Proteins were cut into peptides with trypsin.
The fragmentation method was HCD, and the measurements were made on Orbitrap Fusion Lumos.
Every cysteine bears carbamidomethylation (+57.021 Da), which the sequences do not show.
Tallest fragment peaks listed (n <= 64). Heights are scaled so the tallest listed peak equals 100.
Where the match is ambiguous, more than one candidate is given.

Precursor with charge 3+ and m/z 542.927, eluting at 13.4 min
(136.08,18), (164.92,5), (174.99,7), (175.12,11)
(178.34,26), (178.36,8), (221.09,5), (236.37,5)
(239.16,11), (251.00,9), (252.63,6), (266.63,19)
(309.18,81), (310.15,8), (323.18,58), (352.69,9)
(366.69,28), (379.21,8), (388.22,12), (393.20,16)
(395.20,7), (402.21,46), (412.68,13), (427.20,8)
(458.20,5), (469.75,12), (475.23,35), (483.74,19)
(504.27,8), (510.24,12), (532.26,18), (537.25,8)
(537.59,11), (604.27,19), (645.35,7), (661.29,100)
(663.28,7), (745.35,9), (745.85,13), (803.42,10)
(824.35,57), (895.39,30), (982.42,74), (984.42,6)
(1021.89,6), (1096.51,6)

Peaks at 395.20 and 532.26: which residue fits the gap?
The separation is 137.06, consistent with histidine (H) at residue mass 137.06.

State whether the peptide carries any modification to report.
No modification to report.

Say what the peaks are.
175.12 = y1, 475.23 = y4, 604.27 = y5, 661.29 = y6, 824.35 = y7, 412.68 = y7++, 895.39 = y8, 982.42 = y9, 745.35 = y13++, 395.20 = b3, 532.26 = b4, 266.63 = b4++, 645.35 = b5, 323.18 = b5++, 366.69 = b6++, 803.42 = b7, 402.21 = b7++, 483.74 = b8++, 458.20 = y4-NH3, 393.20 = b7-H2O++, 504.27 = a4, 537.25 = p-NH3+++, 221.09 = int YG, 136.08 = imm(Y), 537.59 = p-NH3+++ isotope, 745.85 = y13++ isotope

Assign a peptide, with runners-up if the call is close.
#1 HKEHISAYGEGNER: confident, 99%